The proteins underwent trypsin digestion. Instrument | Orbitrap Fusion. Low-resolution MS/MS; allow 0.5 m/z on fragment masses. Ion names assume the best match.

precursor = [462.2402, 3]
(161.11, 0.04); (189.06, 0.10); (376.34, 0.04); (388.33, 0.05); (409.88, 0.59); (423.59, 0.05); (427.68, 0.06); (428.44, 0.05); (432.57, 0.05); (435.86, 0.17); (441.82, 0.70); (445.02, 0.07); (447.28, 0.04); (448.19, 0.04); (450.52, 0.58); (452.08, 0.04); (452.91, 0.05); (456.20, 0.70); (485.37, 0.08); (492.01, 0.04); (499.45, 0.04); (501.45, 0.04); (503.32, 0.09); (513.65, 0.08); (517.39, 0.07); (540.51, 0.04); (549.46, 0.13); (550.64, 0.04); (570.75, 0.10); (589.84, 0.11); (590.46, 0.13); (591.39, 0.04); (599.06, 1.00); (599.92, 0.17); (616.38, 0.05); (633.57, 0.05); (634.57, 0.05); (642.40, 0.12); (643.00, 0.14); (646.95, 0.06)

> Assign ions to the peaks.
y4	388.33
y5	503.32
y6	616.38
y10²⁺	492.01
y11²⁺	549.46
y12²⁺	599.06
y13²⁺	642.40
b2	189.06
b9²⁺	441.82
b10²⁺	499.45
y5-H2O	485.37
y12-H2O²⁺	589.84
a2	161.11
precursor-H2O³⁺	456.20

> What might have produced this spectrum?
{"TSVDHGTALDIAGK": 0.99}

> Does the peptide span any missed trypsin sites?
None were missed.